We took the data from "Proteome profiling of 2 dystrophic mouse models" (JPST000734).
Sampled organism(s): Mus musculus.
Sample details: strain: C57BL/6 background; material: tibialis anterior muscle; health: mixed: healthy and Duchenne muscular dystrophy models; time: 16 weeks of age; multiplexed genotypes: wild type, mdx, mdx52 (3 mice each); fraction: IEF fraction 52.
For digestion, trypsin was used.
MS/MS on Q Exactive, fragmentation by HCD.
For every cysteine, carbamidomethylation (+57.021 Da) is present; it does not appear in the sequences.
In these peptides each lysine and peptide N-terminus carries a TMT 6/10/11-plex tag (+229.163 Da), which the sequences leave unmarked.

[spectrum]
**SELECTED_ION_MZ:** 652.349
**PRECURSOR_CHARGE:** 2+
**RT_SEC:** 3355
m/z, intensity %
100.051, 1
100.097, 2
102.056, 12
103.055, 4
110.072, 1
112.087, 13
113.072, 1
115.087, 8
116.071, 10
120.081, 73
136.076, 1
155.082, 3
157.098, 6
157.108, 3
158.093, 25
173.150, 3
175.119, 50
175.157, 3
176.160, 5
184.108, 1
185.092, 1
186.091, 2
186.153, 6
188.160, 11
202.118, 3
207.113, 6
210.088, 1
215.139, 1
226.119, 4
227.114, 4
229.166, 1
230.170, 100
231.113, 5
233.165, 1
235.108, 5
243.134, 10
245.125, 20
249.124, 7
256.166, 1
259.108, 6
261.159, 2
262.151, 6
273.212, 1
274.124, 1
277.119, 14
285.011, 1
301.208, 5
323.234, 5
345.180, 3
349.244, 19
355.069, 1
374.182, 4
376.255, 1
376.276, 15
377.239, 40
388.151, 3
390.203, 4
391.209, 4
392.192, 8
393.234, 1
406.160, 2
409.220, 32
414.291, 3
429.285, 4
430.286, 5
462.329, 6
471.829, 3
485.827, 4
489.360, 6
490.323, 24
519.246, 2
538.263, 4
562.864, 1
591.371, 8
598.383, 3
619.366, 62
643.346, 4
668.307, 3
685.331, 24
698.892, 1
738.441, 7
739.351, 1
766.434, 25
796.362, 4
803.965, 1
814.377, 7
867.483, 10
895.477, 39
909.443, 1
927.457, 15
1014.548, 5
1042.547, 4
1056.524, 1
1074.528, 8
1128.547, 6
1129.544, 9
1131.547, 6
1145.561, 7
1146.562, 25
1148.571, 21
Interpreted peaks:
175.119  y1 +R
262.151  y2 +S
409.220  y3 +F
538.263  y4 +E
685.331  y5 +F
814.377  y6 +E
927.457  y7 +L
377.239  b1 +F
490.323  b2 +L
619.366  b3 +E
766.434  b4 +F
895.477  b5 +E
1042.547  b6 +F
157.108  y1-18
158.093  y1-17
245.125  y2-17
391.209  y3-18
392.192  y3-17
668.307  y5-17
796.362  y6-18
909.443  y7-18
349.244  a1
462.329  a2
591.371  a3
738.441  a4
867.483  a5
1014.548  a6
643.346  p-18(2+)
207.113  int FS-28
215.139  int LE-28
235.108  int FS
243.134  int LE
249.124  int EF-28
259.108  int EF-18
277.119  int EF
388.151  int EFE-18
390.203  int LEF
406.160  int EFE
519.246  int LEFE
102.056  imm. E
112.087  imm. R-17
120.081  imm. F
230.170  cleaved tag
Ranking:
#1 FLEFEFSR (very high)
Modified residues: only the fixed ones | Chemical formula: C60[13C]4H91N12[15N]O16 | Calculated mass: 1302.6811 Da | Explained intensity: 74% | Cleavages seen: 7 of 7 | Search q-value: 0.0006 | From protein: CD109 antigen (Cd109, Q8R422) | Order not shown by the fragments: none